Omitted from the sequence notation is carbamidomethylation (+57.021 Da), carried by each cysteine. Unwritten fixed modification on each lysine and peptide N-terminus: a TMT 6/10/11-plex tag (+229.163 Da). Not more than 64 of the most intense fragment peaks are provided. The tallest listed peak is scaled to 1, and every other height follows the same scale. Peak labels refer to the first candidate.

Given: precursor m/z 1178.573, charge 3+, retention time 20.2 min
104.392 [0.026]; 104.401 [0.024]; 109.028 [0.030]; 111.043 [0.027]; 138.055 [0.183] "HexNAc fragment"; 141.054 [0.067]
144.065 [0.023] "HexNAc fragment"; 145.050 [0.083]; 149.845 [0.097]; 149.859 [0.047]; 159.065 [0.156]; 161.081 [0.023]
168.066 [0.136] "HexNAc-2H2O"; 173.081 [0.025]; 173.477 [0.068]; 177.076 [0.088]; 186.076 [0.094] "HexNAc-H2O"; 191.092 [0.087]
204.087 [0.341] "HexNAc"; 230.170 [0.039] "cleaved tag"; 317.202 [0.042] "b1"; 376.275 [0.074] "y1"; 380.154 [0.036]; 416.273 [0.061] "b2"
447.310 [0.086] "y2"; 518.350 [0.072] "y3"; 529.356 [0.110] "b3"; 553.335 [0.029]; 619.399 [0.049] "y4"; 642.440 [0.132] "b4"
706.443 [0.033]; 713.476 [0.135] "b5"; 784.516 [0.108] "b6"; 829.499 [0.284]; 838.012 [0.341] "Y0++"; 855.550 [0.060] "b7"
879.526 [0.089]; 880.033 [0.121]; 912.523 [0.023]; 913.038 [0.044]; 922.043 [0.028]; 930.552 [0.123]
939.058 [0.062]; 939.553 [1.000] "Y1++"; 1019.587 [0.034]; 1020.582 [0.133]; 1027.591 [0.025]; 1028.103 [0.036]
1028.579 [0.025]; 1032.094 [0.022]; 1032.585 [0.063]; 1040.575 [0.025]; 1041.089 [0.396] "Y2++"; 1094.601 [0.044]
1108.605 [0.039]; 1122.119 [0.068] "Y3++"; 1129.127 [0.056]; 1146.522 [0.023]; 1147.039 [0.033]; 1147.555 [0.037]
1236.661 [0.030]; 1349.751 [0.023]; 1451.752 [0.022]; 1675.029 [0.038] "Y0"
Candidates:
- SVIIAAANSTAAK with an N-glycan of about 1858 Da, composition not settled, taking the precursor as the M+1 isotope peak, probability 0.90
Neutral mass: 3532.697 Da

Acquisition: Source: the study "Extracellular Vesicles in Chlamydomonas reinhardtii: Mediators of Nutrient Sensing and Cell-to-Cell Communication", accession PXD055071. The sample originates from Chlamydomonas reinhardtii. Recorded for this sample: material: extracellular vesicles from culture medium. The digest was prepared with trypsin. The measurements used Orbitrap Fusion as the mass spectrometer and HCD for fragmentation.